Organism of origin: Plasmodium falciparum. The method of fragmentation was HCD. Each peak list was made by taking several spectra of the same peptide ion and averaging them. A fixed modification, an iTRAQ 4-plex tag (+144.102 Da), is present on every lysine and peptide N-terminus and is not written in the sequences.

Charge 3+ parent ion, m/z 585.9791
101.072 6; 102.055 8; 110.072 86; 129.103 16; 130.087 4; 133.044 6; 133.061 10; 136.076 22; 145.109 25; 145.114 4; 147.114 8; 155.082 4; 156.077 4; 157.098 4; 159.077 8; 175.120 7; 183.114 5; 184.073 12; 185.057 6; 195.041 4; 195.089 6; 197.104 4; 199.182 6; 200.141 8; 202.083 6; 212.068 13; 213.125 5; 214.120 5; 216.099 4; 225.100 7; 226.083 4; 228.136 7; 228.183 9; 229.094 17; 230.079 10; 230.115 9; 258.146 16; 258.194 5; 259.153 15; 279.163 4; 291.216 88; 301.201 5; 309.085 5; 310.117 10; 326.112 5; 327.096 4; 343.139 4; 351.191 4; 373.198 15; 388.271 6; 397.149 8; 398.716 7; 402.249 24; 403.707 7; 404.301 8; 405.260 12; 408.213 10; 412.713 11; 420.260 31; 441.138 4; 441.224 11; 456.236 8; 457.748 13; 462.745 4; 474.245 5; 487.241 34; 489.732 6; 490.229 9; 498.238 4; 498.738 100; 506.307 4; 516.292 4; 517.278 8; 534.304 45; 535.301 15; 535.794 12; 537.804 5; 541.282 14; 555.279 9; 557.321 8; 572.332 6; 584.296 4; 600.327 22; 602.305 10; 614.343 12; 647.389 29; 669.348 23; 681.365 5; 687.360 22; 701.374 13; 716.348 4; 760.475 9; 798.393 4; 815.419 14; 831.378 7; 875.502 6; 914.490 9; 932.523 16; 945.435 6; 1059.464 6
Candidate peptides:
#1 NNNISHGDIINEK - 0.99
Mods: only the fixed ones
Formula: C68[13C]6H122N22[15N]2O25
Share of listed intensity explained: 62%
Residues the ladder does not order: none
Explained peaks:
498.74 → b8(2+)
291.22 → y1
110.07 → imm(H)
534.30 → y3
487.24 → b3
420.26 → y2
647.39 → y4
145.11 → intact tag
402.25 → y2-H2O
669.35 → b5-H2O
687.36 → b5
600.33 → b4
229.09 → internal NN
932.52 → y7
373.20 → b2
259.15 → b1
535.30 → y8(2+)
535.79 → y8(2+) 13C
412.71 → b6(2+)
441.22 → b7(2+)
310.12 → internal HGD
760.48 → y5
490.23 → b8-NH3(2+)
555.28 → b9(2+)
102.06 → imm(E)
200.14 → internal NI-CO
397.15 → internal SHGD
517.28 → y3-NH3
228.14 → internal NI
403.71 → b6-H2O(2+)
225.10 → internal SH
572.33 → a4
489.73 → b8-H2O(2+)
195.09 → internal HG
875.50 → y6
516.29 → y3-H2O
197.10 → internal SH-CO